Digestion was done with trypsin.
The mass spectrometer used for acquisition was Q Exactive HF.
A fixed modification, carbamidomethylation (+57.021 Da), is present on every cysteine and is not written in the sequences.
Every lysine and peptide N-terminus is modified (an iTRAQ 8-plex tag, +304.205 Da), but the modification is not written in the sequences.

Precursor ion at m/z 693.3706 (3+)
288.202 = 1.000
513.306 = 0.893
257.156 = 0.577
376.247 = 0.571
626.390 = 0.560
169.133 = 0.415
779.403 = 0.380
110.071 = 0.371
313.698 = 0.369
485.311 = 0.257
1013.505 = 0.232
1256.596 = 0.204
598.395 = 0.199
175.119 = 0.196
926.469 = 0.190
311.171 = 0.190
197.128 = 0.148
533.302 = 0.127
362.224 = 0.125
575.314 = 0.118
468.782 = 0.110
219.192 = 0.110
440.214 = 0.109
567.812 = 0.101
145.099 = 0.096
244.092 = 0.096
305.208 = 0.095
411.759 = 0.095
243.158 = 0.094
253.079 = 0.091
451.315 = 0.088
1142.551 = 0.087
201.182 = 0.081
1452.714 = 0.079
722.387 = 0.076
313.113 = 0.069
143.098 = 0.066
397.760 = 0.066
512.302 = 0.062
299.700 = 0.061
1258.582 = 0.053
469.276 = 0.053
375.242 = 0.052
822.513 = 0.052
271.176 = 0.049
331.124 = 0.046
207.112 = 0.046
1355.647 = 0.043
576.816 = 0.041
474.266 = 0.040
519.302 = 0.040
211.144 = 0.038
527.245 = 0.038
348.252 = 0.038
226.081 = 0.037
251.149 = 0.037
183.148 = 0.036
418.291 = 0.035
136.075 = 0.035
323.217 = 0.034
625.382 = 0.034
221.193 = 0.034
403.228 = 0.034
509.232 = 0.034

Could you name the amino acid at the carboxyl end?
The residue is arginine (R).

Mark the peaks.
175.119 y1 +R | 288.202 y2 +L | 403.228 y3 +D | 474.266 y4 +A | 575.314 y5 +T | 722.387 y6 +F | 779.403 y7 +G | 926.469 y8 +F | 1013.505 y9 +S | 1142.551 y10 +E | 1256.596 y11 +N | 1355.647 y12 +V | 1452.714 y13 +P | 376.247 b1 +A | 513.306 b2 +H | 257.156 b2 2+ | 626.390 b3 +L | 313.698 b3 2+ | 362.224 b4 2+ +P | 822.513 b5 +V | 411.759 b5 2+ | 468.782 b6 2+ +N | 533.302 b7 2+ +E | 576.816 b8 2+ +S | 271.176 y2-NH3 | 567.812 b8-H2O 2+ | 348.252 a1 | 485.311 a2 | 598.395 a3 | 169.133 int. PV-CO | 183.148 int. LP-CO | 197.128 int. PV | 211.144 int. LP | 226.081 int. NE-H2O | 244.092 int. NE | 251.149 int. HL | 311.171 int. PVN | 313.113 int. NES-H2O | 331.124 int. NES | 440.214 int. PVNE | 527.245 int. PVNES | 110.071 imm(H)

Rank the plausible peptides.
AHLPVNESFGFTADLR
Probability correct: 99%

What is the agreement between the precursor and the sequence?
Calc. m/z 693.3706, error 0.0 ppm.